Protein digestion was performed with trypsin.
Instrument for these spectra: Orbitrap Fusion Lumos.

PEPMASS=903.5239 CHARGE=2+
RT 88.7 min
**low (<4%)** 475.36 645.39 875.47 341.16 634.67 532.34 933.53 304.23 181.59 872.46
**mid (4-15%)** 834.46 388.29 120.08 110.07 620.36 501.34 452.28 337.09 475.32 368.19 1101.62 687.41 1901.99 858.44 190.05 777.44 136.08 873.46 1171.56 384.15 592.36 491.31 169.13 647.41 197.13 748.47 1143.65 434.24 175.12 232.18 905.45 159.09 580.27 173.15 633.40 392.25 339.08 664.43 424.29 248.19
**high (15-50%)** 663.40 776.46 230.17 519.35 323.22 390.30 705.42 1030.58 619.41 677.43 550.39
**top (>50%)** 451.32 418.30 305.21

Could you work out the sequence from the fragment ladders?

The precursor's neutral mass is 1805.033 Da, given m/z 903.5239 and charge 2+.

y series, C-terminal end first, starting from the mass of water plus a proton (19.018):
y1 451.32: +432.30 = K(+304.21)
y3 663.40: +212.08 = a gap consistent with D + P
y4 777.44: +114.04 = N
y5 834.46: +57.02 = G
y6 933.53: +99.07 = V
y7 1030.58: +97.05 = P
y8 1101.62: +71.04 = A
MH+ minus the last y ion: 704.42 = an unread stretch

b ladder, starting at 1.007 for a proton, read from the N-terminus:
b1 418.30: +417.29 = L/I with the terminal +304.21
b2 519.35: +101.05 = T
b3 705.42: +186.07 = W
b4 776.46: +71.04 = A
b 1143.65: +367.19 = an unread stretch
Subtract the last b ion from the whole peptide (MH+, less water): 644.38 = an unread stretch

That gives (+304.21)-LTWAPVGN[gap 212.08]K(+304.21); these steps do not settle the rest. Read L as L or I.

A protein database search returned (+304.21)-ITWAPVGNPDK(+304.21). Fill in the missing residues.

PD accounts for the 212.08 gap (calc. 212.080).
Its calculated mass is 1805.033 Da, and the precursor gives 1805.033.

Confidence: 0.99
Ion assignments: 159.09 (imm(W)), 169.13 (internal PV-CO), 197.13 (internal PV), 305.21 (tag ion), 368.19 (internal PVGN), 384.15 (internal GNPD), 390.30 (a1+), 418.30 (b1+), 451.32 (y1+), 501.34 (b2-H2O+), 519.35 (b2+), 580.27 (internal PVGNPD), 645.39 (y3-H2O+), 663.40 (y3+), 677.43 (a3+), 687.41 (b3-H2O+), 705.42 (b3+), 748.47 (a4+), 776.46 (b4+), 777.44 (y4+), 834.46 (y5+), 933.53 (y6+), 1030.58 (y7+), 1101.62 (y8+), 1143.65 (b8+)